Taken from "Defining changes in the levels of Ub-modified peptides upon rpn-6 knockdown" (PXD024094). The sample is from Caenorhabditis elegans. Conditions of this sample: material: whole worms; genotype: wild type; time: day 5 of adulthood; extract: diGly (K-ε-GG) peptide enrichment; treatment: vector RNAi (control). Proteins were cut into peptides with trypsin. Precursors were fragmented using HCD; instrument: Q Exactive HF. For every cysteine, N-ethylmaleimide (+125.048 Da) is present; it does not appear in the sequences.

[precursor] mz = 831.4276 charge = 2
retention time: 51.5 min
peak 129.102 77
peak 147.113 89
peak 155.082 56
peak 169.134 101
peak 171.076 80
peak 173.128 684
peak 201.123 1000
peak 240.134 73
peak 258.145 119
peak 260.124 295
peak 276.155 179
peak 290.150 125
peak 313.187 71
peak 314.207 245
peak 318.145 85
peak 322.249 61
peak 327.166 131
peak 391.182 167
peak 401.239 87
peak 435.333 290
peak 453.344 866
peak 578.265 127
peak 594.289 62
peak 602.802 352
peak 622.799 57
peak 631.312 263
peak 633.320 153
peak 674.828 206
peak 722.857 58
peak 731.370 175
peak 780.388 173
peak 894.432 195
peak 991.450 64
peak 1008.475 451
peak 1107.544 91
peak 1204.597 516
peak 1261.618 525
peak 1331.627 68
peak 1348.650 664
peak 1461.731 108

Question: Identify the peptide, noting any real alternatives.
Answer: SLLSGPVNNFK(+114.04)DEK
Confidence: very high, 99%
Alternative assignments: none close

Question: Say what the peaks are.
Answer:
ion	m/z
y1-H2O	129.102
y1	147.113
int. GP	155.082
a2	173.128
b2	201.123
y2-H2O	258.145
y2	276.155
b3	314.207
y3	391.182
b4	401.239
y9-NH3++	594.289
y9++	602.802
y10-NH3++	622.799
y10++	631.312
y4	633.320
y11++	674.828
y12-NH3++	722.857
y12++	731.370
y5	780.388
y6	894.432
y7-NH3	991.450
y7	1008.475
y8	1107.544
y9	1204.597
y10	1261.618
y11-NH3	1331.627
y11	1348.650
y12	1461.731

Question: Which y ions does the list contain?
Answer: y1, y2, y3, y4, y5, y6, y7, y8, y9, y10, y11 and y12.